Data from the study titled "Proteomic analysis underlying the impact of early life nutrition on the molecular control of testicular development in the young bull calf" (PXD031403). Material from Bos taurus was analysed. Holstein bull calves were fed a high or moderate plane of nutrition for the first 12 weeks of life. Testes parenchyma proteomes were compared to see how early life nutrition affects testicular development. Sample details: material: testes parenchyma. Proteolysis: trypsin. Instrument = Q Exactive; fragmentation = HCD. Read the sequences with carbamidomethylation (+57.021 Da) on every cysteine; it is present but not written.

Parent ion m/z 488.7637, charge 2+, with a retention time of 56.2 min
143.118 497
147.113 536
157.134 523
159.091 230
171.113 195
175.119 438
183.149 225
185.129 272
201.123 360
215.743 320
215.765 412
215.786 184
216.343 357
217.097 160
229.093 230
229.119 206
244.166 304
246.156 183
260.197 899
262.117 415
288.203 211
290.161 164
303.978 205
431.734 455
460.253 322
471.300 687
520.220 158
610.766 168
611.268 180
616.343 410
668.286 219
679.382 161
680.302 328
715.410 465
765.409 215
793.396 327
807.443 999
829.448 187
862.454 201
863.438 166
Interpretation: FNVQELAR - 0.99
Modifications: none
Molecular formula: C43H69N13O13
Theoretical neutral mass: 975.5138 Da
Precursor mass error: -1.0 ppm
Share of listed intensity explained: 16%
Bond coverage: 5 of 7
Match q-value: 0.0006
From protein: NEDD4 binding protein 2 like 1 (N4BP2L1, A0A452DIE8)
Protein positions: 151-158
Peak identities:
715.41	y6
175.12	y1
262.12	b2
616.34	y5
829.45	y7
246.16	y2